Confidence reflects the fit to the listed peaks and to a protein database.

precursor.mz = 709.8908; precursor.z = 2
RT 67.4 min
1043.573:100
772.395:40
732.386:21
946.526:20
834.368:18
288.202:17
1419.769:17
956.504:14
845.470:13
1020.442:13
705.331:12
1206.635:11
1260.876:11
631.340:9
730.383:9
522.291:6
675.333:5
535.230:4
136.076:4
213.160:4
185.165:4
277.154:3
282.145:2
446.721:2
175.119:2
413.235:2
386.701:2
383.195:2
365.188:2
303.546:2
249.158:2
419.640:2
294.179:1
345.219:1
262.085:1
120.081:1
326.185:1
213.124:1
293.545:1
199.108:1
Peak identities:
* 175.12 = y1 +R
* 288.20 = y2 +I
* 631.34 = y5 +DID
* 732.39 = y6 +T
* 845.47 = y7 +L
* 946.53 = y8 +T
* 1043.57 = y9 +P
* 522.29 = y9²⁺
* 1206.64 = y10 +Y
* 213.16 = b2 +VL
* 185.17 = a2
* 199.11 = internal PT
* 249.16 = internal LY-CO
* 277.15 = internal LY
* 136.08 = Y immonium
Top hit: VLYPTLTDIDIR
Match confidence: 85%
Lower-ranked matches: none of these (15%)
Mass error: -10.3 ppm; Neutral mass: 1417.767 Da; Order taken from the database: V1-L2, D8-D10

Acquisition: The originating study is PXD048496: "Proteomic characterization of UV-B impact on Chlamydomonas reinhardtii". This one is from Chlamydomonas reinhardtii. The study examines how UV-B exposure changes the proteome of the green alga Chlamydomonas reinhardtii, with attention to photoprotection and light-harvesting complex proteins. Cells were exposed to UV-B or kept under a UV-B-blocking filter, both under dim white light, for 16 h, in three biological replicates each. Experimental condition: material: cells, membrane-enriched pellet; treatment: UV-B; time: 16 h; medium: High Salt Medium. The sample was digested using trypsin. Instrument for these spectra: Q Exactive HF.